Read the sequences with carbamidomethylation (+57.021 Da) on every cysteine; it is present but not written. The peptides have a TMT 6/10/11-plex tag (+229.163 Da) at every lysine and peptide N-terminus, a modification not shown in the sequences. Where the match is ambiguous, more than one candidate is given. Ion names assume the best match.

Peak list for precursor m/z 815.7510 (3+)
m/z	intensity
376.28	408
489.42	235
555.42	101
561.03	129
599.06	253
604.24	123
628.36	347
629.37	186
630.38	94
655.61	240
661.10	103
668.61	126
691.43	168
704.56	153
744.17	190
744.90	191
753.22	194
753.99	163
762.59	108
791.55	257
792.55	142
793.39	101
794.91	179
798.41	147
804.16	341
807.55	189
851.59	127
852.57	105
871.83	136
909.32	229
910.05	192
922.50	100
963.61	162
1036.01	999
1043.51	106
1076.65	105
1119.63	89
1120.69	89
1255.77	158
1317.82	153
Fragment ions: 376.28 [y1]; 489.42 [y2]; 599.06 [b9++]; 655.61 [b10++]; 661.10 [y10++]; 704.56 [y4]; 851.59 [y5]; 871.83 [b14++]; 1119.63 [y8-NH3]
Peptide candidates:
1) EGTYDGSWALADVM[+15.9949]SQLK | 90%
Formula: C102[13C]8H171N23[15N]2O35S
Monoisotopic mass: 2444.2299 Da
Precursor error: +0.5 ppm
Intensity explained: 23%
Bonds covered: 7 of 17
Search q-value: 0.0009
Protein's organism: Homo sapiens
Observed mass: 2444.231 Da
Stretches of unproven order: E1-W8, A11-V13, S15-Q16

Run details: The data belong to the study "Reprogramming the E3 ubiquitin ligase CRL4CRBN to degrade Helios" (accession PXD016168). Species: Homo sapiens. Conditions of this sample: run type: fraction series; strain: Jurkat; material: cells; health: T-cell acute lymphoblastic leukemia cell line; time: 4 hours; tmt channels: vehicle (DMSO) x3, ALV1 1 µM, ALV2 1 µM; fraction: 17. Peptides were produced with trypsin as the protease. Fragmentation was carried out by CID, with Orbitrap Fusion Lumos as the instrument. The fragment scans are low resolution (about ±0.5 m/z).